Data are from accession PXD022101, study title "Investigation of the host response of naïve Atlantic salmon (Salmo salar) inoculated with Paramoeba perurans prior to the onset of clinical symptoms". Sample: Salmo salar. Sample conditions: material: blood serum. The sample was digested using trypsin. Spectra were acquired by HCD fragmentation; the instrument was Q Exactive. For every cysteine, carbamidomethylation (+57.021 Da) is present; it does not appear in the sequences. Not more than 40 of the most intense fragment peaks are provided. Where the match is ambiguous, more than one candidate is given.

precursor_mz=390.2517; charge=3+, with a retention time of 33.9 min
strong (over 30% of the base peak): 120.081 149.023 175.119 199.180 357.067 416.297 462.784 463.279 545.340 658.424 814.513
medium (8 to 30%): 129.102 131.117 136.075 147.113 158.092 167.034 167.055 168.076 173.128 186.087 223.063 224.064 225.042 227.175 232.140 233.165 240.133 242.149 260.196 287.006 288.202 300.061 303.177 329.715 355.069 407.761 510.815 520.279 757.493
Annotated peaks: 463.28 y8-NH3²⁺ | 199.18 a2 | 462.78 y8-H2O²⁺ | 814.51 y7 | 658.42 y5 | 175.12 y1 | 545.34 y4 | 416.30 y3 | 242.15 internal-LQ | 329.72 y5²⁺ | 407.76 y7²⁺ | 288.20 y2 | 757.49 y6 | 186.09 internal-QG | 227.18 b2 | 158.09 y1-NH3
Interpretation: ILQGVLEKIR
ID confidence: 99%
Next best: none
Mods: none; Theoretical neutral mass: 1167.7339 Da; Share of listed intensity explained: 45%; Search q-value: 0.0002; Observed mass: 1167.733 Da; Residues whose order the peaks leave open: none